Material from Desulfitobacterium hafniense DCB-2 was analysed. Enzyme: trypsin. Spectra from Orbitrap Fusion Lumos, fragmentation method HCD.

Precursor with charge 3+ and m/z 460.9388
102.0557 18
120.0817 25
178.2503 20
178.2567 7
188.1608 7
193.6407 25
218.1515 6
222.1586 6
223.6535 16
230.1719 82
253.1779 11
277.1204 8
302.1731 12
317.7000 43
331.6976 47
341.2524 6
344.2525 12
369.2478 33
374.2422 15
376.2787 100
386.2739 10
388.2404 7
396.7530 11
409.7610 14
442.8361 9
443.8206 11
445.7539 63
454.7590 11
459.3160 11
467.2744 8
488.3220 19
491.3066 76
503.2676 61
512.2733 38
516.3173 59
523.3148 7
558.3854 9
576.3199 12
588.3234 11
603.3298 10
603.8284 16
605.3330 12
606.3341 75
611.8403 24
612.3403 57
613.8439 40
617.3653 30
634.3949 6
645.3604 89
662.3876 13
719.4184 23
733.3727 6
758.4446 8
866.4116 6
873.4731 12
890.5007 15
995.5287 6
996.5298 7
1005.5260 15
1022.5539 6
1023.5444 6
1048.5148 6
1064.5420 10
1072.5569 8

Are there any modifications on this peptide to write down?
Yes, specifically a TMT 6/10/11-plex tag on the N-terminus and a TMT 6/10/11-plex tag on K7.

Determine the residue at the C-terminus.
Lysine, K.

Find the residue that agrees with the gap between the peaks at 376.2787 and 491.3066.
Subtraction gives 115.0279, which matches the residue mass of aspartate (D) (115.0269).

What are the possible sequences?
[+229.1629]-RFELDDK[+229.1629] - 98%

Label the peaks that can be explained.
376.2787 = y1 +K[+229.1629] | 491.3066 = y2 +D | 606.3341 = y3 +D | 719.4184 = y4 +L | 995.5287 = y6 +FE | 386.2739 = b1 +[+229.1629]-R | 193.6407 = b1++ | 662.3876 = b3 +FE | 331.6976 = b3++ | 388.2404 = b4++ +L | 890.5007 = b5 +D | 445.7539 = b5++ | 1005.5260 = b6 +D | 503.2676 = b6++ | 588.3234 = y3-H2O | 516.3173 = b2-NH3 | 645.3604 = b3-NH3 | 758.4446 = b4-NH3 | 873.4731 = b5-NH3 | 634.3949 = a3 | 277.1204 = internal FE | 102.0557 = immonium E | 120.0817 = immonium F | 230.1719 = whole tag | 996.5298 = y6 M+1

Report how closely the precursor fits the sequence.
From the calculated m/z, 460.9344, an error of +9.5 ppm follows.